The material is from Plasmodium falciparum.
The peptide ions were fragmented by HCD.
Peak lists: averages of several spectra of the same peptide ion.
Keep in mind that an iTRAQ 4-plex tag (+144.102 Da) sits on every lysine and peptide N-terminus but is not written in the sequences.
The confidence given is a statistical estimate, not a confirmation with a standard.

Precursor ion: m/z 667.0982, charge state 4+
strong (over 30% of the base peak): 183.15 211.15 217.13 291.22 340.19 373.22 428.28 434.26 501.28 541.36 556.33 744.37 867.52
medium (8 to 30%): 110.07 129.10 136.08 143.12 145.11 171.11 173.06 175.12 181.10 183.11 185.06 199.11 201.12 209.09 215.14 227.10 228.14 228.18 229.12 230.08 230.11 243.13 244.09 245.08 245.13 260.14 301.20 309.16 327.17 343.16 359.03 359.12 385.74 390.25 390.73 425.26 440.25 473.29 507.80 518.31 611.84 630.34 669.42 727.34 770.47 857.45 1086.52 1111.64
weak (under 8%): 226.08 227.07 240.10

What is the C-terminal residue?
It is lysine (K).

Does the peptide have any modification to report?
No, there is none to report.

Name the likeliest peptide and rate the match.
DLQQDLNDEPLEPFPTQIHK, probability 99%

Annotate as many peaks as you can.
291.22: y1 +K
428.28: y2 +H
541.36: y3 +I
669.42: y4 +Q
770.47: y5 +T
385.74: y5^2+
867.52: y6 +P
434.26: y6^2+
507.80: y7^2+ +F
1111.64: y8 +P
556.33: y8^2+
260.14: b1 +D
373.22: b2 +L
501.28: b3 +Q
744.37: b5 +QD
857.45: b6 +L
1086.52: b8 +ND
425.26: y6-H2O^2+
611.84: y9-H2O^2+
727.34: b5-NH3
473.29: a3
171.11: PT-CO internal
181.10: PT-H2O internal
183.15: PL-CO internal
199.11: PT internal
201.12: DL-CO internal
209.09: EP-H2O internal
211.15: PL internal
215.14: LE-CO internal
217.13: PF-CO internal
227.07: DE-H2O internal
227.10: EP internal
228.14: LN internal
229.12: DL internal
230.08: ND internal
230.11: TQ internal
243.13: LE internal
244.09: QD internal
245.08: DE internal
245.13: PF internal
309.16: PTQ-H2O internal
327.17: PTQ internal
340.19: EPL internal
343.16: DLN internal
359.12: NDE internal
440.25: PTQI internal
110.07: H immonium
145.11: whole tag

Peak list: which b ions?
b1, b2, b3, b5, b6 and b8.